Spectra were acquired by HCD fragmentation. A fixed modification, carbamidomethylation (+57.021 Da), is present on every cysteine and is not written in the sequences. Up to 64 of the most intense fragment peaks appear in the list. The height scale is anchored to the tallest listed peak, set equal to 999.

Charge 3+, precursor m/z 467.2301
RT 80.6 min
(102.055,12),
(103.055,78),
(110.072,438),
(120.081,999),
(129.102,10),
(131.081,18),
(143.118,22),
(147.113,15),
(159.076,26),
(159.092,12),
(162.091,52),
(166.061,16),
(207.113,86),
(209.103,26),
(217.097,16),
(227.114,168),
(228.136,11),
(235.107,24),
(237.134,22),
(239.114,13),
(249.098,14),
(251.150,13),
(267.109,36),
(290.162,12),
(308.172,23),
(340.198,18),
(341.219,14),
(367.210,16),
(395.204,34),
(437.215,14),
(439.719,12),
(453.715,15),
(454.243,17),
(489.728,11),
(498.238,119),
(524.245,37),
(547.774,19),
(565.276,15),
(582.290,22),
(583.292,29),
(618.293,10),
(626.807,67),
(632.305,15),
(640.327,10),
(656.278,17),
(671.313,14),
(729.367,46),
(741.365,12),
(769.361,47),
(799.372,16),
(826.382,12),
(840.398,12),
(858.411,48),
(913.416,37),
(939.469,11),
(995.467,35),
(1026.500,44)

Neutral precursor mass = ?
It is 1398.668 Da, since (m/z − 1.00728) × 3 gives that value.

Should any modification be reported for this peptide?
No.

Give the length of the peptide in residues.
A total of 12 residues.

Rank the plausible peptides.
FSAVHEFQNLHA
Conf.: 0.99
Not ruled out: -

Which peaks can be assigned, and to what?
227.114 y(2); 340.198 y(3); 454.243 y(4); 729.367 y(6); 858.411 y(7); 995.467 y(8); 498.238 y(8)(2+); 547.774 y(9)(2+); 583.292 y(10)(2+); 626.807 y(11)(2+); 235.107 b(2); 671.313 b(6); 209.103 y(2)-18; 437.215 y(4)-17; 565.276 y(5)-17; 840.398 y(7)-18; 489.728 y(8)-17(2+); 618.293 y(11)-17(2+); 217.097 b(2)-18; 207.113 a(2); 131.081 int(SA-28); 159.076 int(SA); 228.136 int(NL); 237.134 int(VH); 239.114 int(HE-28); 249.098 int(HE-18); 251.150 int(LH); 267.109 int(HE); 308.172 int(AVH); 395.204 int(SAVH); 102.055 Imm-E; 110.072 Imm-H; 120.081 Imm-F